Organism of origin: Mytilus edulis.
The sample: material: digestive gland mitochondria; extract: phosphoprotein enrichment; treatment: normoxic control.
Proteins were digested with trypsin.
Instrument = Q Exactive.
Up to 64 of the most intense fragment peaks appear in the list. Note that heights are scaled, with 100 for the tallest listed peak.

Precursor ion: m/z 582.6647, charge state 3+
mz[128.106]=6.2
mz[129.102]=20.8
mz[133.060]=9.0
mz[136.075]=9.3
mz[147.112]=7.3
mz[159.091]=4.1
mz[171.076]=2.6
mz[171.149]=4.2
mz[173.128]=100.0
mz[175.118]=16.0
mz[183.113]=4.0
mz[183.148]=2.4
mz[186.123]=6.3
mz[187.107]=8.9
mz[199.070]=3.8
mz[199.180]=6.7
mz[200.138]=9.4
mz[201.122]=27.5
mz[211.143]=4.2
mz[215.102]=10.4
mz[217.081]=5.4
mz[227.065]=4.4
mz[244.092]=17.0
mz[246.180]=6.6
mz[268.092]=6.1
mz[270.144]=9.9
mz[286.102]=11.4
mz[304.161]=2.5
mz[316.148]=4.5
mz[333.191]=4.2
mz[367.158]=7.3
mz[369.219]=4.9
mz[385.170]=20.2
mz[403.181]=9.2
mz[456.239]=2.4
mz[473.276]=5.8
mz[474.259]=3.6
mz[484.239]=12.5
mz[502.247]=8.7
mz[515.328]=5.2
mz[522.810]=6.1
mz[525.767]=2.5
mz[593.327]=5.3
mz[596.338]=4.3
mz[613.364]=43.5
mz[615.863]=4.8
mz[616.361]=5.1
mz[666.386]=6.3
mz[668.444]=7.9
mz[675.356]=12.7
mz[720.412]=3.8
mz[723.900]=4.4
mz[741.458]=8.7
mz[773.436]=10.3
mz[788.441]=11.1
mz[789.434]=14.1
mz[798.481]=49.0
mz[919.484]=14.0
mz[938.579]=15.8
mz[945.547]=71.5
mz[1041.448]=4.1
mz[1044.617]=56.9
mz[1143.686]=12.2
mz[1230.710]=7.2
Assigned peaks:
173.128,a(2)
945.547,y(8)
1044.617,y(9)
798.481,y(7)
613.364,y(5)
201.122,b(2)
175.118,y(1)
1143.686,y(10)
215.102,VD internal
773.436,y(14)^2
403.181,VDTS internal
187.107,SV internal
741.458,y(6)
1230.710,y(11)
186.123,GK internal
666.386,y(12)^2
522.810,y(9)^2
473.276,y(8)^2
217.081,DT internal
616.361,y(11)^2 13C
615.863,y(11)^2
316.148,VDT internal
723.900,y(13)^2
596.338,y(5)-NH3
211.143,PL internal
333.191,FGK internal
183.113,b(2)-H2O
199.070,DT-H2O internal
304.161,y(2)
183.148,PL-CO internal
Suggested sequence: TVVDTSVVFGKPLVER, 99%
Modified residues: none; Elemental formula: C79H132N20O24; Bond coverage: 12 of 15; Precursor neutral mass: 1744.972 Da; Order not fixed by the main ion series: T1-V2, P12-V14